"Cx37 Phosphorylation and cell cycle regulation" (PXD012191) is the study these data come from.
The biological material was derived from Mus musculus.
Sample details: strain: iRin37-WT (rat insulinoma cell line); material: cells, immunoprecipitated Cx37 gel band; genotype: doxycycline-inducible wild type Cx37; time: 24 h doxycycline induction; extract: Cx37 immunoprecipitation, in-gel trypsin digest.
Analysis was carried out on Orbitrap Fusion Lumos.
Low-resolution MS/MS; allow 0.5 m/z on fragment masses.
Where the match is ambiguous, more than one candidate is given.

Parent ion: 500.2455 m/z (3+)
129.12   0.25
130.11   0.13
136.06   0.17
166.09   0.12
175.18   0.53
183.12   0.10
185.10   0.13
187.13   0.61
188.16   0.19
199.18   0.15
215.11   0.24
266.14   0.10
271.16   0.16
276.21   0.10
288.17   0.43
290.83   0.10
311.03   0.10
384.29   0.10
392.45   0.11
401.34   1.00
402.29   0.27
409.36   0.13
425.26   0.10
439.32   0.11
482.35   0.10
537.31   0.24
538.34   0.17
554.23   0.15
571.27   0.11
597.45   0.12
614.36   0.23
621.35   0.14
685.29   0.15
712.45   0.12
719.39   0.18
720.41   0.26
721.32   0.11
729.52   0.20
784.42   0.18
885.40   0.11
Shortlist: {"M[Oxidation]KYDESDNVLIR": "confident"}
PTMs: oxidation on M1
Theoretical neutral mass: 1497.7133 Da
Precursor mass error: +0.9 ppm
Cleavages seen: 8 of 11
From protein: Mitochondrial import inner membrane translocase subunit TIM44 (Timm44, O35857)
Position in protein: 263-274
Species: Mus musculus
Order not fixed by the main ion series: M1-K2, E5-S6, N8-V9
Peak annotations: {"175.18": "y1", "288.17": "y2", "401.34": "y3", "614.36": "y5", "729.52": "y6", "276.21": "b2", "439.32": "b3", "554.23": "b4", "885.40": "b7", "271.16": "y2-NH3", "384.29": "y3-NH3", "482.35": "y4-H2O", "712.45": "y6-NH3", "597.45": "b10-H2O++ or y5-NH3", "136.06": "imm Y", "402.29": "y3 isotope"}